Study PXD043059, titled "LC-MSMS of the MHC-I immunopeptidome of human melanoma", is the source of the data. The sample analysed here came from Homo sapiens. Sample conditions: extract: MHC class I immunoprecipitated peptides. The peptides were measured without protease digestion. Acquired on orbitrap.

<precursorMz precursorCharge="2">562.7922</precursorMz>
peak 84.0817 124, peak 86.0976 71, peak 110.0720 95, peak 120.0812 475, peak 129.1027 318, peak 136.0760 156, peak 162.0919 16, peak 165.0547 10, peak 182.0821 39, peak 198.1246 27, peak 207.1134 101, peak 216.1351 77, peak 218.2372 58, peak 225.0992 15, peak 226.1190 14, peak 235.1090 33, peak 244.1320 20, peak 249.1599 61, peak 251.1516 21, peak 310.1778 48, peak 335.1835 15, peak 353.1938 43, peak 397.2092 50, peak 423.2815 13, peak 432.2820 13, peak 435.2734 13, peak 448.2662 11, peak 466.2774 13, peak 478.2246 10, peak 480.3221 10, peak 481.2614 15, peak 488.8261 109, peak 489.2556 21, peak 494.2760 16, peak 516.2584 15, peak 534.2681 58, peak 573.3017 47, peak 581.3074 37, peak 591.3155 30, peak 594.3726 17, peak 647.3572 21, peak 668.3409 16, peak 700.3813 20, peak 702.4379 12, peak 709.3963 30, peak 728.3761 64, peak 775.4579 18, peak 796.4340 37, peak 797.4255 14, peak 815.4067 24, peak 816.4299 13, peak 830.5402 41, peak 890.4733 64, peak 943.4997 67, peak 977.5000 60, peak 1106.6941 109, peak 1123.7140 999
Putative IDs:
* FSDKLHSKY: high
Modified residues: none
Formula: C52H77N13O15
Calculated mass: 1123.5662 Da
Precursor error: +3.2 ppm
Intensity explained: 46%
Bonds covered: 8 of 8
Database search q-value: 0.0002
Neutral mass: 1123.570 Da
Residues whose order the peaks leave open: none
Annotation: 120.0812 Imm-F, 136.0760 Imm-Y, 84.0817 Imm-K-NH3, 207.1134 a2, 110.0720 Imm-H, 86.0976 Imm-L/I, 943.4997 b8, 728.3761 b6, 890.4733 y7, 977.5000 y8, 534.2681 y4, 397.2092 y3, 310.1778 y2, 573.3017 b5-H2O, 353.1938 int(HSK), 182.0821 y1, 235.1090 b2, 591.3155 b5, 815.4067 b7, 647.3572 y5, 489.2556 y8++, 700.3813 a6, 775.4579 y6, 494.2760 int(DKLH), 516.2584 y4-H2O, 335.1835 int(HSK-H2O), 466.2774 int(KLHS), 478.2246 b4